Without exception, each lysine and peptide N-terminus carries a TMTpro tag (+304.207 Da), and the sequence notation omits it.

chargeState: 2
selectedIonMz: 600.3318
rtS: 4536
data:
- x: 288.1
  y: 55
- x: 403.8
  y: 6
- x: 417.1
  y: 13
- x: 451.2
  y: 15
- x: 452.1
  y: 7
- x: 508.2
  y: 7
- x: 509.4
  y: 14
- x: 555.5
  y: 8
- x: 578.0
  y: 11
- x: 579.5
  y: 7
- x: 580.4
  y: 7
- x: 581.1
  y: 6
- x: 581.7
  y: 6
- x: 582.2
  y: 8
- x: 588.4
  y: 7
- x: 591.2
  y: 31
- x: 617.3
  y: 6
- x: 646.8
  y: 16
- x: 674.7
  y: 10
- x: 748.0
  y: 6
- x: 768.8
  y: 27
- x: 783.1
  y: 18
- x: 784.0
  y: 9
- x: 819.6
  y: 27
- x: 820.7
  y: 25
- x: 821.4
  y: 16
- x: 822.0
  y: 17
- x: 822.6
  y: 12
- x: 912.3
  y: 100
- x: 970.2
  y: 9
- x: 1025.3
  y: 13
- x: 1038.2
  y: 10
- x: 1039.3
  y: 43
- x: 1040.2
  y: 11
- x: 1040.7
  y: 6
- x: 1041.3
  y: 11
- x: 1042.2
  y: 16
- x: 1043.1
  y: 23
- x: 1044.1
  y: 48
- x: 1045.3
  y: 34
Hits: {"FTTEELR": 0.80}
Neutral mass: 1198.649 Da
Fragment ions: 288.1 -> y2, 417.1 -> y3, 912.3 -> b5, 591.2 -> parent-H2O²⁺

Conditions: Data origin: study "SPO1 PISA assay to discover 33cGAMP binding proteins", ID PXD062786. Species of origin: Bacillus phage SPO1. The sample: material: phage-infected cell lysate; extract: soluble protein after heat treatment (PISA); multiplexed conditions: buffer control, 3′3′-cGAMP 200 µM, 3′3′-cGG 200 µM; heat gradient 48–58 °C. The proteins underwent trypsin digestion. Instrument: Orbitrap Eclipse; fragmentation: CID. The fragment scans are low resolution (about ±0.5 m/z).